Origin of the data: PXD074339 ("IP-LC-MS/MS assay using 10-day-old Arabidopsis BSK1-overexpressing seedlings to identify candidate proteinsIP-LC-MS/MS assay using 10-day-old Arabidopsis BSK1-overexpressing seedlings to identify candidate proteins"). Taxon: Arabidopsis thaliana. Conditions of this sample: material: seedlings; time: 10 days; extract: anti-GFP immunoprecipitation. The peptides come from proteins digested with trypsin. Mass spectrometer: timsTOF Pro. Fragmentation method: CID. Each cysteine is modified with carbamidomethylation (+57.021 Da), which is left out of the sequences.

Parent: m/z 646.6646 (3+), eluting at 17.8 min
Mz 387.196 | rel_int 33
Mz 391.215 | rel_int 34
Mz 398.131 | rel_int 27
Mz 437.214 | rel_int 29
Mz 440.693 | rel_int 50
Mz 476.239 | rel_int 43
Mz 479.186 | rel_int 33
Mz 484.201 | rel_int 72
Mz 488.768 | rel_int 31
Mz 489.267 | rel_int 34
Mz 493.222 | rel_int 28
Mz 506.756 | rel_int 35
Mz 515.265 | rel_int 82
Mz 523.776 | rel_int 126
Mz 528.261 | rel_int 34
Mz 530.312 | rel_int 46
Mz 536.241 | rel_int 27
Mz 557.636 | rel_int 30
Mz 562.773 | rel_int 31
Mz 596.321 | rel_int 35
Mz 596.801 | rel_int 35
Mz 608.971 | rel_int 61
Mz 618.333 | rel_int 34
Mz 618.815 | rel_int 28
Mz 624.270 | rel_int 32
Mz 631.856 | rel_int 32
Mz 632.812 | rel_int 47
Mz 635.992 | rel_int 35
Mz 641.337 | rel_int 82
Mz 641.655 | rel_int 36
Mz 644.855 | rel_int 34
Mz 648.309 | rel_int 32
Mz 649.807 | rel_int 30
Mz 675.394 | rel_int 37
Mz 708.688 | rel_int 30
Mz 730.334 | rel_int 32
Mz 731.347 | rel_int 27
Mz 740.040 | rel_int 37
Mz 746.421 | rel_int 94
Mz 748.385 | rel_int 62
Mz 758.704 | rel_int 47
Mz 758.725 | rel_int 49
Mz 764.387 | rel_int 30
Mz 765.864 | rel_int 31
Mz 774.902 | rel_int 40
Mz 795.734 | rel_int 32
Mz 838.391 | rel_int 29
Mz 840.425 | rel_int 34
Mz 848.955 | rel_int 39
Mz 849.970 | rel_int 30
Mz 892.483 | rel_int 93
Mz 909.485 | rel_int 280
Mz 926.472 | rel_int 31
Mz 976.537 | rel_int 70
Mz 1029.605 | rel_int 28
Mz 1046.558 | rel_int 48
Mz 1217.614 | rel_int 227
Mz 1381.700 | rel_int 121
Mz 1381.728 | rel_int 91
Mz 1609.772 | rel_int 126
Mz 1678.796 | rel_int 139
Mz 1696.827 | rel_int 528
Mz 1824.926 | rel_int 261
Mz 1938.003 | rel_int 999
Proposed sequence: LKSNNYATHYAESVKGR 90%
PTMs: none; Elemental formula: C84H132N26O27; Calculated mass: 1936.9755 Da; Precursor error: -1.8 ppm; Share of listed intensity explained: 60%
Peak identities:
* 387.196 = b7-H2O 2+
* 506.756 = b9-NH3 2+
* 515.265 = b9 2+
* 523.776 = y9 2+
* 596.801 = b10 2+
* 675.394 = y6
* 731.347 = b13-H2O 2+
* 746.421 = y7
* 748.385 = y13 2+
* 909.485 = y8
* 1046.558 = y9
* 1381.700 = y12
* 1609.772 = y14
* 1678.796 = y15-H2O
* 1696.827 = y15
* 1824.926 = y16
* 1938.003 = parent